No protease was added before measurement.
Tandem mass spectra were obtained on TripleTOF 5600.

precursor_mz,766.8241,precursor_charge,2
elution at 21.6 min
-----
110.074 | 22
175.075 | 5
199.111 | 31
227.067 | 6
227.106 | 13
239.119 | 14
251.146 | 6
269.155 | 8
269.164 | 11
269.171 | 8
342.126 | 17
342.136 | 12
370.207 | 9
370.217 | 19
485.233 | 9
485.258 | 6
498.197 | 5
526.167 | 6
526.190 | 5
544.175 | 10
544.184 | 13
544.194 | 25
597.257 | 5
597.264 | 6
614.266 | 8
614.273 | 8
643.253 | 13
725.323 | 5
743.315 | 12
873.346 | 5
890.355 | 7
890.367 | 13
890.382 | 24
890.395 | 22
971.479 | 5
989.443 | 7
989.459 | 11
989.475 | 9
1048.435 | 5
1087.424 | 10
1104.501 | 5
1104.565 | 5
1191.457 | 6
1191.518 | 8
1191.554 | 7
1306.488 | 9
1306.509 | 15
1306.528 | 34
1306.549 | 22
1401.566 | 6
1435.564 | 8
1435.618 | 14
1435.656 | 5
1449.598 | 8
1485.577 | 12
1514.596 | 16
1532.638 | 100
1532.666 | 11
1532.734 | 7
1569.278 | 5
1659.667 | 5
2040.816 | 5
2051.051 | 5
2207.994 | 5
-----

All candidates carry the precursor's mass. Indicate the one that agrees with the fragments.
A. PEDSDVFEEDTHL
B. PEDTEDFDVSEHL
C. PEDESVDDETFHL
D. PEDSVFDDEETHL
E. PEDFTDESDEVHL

Select A (PEDSDVFEEDTHL). Matched b and y ions: 16 for A, 8 for B, 7 for C, 10 for D and 7 for E.

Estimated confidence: 0.99
Peak assignments: [(110.074, "Imm-H"), (199.111, "a2+"), (227.106, "b2+"), (269.164, "y2+"), (342.126, "b3+"), (370.207, "y3+"), (485.233, "y4+"), (544.184, "b5+"), (614.273, "y5+"), (643.253, "b6+"), (725.323, "y6-H2O+"), (743.315, "y6+"), (890.395, "y7+"), (989.459, "y8+"), (1104.501, "y9+"), (1191.518, "y10+"), (1306.549, "y11+"), (1401.566, "b12+"), (1435.564, "y12+"), (1532.638, "precursor+")]